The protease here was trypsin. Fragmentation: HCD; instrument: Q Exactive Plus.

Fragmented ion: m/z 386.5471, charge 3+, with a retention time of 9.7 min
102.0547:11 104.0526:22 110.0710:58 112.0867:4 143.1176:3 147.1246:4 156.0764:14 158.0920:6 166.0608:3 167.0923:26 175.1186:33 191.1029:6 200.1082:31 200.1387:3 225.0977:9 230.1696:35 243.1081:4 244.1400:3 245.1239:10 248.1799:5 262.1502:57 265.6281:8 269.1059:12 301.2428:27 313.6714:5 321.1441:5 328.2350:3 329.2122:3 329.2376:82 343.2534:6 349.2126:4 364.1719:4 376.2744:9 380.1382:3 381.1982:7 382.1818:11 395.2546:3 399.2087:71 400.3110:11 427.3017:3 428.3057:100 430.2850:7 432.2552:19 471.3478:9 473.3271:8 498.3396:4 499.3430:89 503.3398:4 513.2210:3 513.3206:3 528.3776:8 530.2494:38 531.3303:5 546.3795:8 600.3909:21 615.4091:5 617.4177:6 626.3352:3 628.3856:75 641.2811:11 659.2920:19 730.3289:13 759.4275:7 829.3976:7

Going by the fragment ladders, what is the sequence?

The precursor has m/z 386.5471 and charge 3+, which gives a neutral mass of 1156.619 Da.

The y-ion series, read from the C-terminus, with a start of 19.018 (water plus a proton):
y1 175.1186: +156.1008 = R
y2 262.1502: +87.0316 = S
y3 399.2087: +137.0585 = H
y4 530.2494: +131.0407 = M
y5 659.2920: +129.0426 = E
y6 730.3289: +71.0369 = A
y7 829.3976: +99.0687 = V
From the last y ion up to MH+: 328.23 = V with the terminal +229.16

For the b series, read from the N-terminus and start from a proton (1.007):
b1 329.2376: +328.2303 = V with the terminal +229.16
b2 428.3057: +99.0681 = V
b3 499.3430: +71.0373 = A
b4 628.3856: +129.0426 = E
b5 759.4275: +131.0419 = M
The last b ion falls 380.19 short of MH+ minus water, which corresponds to residues left unassigned

The matched peptide is [TMT6plex]-VVAEMHSR, calculated mass 1156.623 Da.

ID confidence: 0.99
Ion assignments: {"102.0547": "immonium E", "104.0526": "immonium M", "110.0710": "immonium H", "112.0867": "immonium R-17", "158.0920": "y1-17", "175.1186": "y1", "191.1029": "y3-18^2", "200.1082": "y3^2", "225.0977": "int HS", "230.1696": "whole tag", "244.1400": "y2-18", "245.1239": "y2-17", "262.1502": "y2", "265.6281": "y4^2", "269.1059": "int MH", "301.2428": "a1", "321.1441": "y5-18^2", "329.2376": "b1", "381.1982": "y3-18", "382.1818": "y3-17", "399.2087": "y3", "400.3110": "a2", "428.3057": "b2", "471.3478": "a3", "499.3430": "b3", "513.2210": "y4-17", "530.2494": "y4", "600.3909": "a4", "628.3856": "b4", "641.2811": "y5-18", "659.2920": "y5", "730.3289": "y6", "759.4275": "b5", "829.3976": "y7"}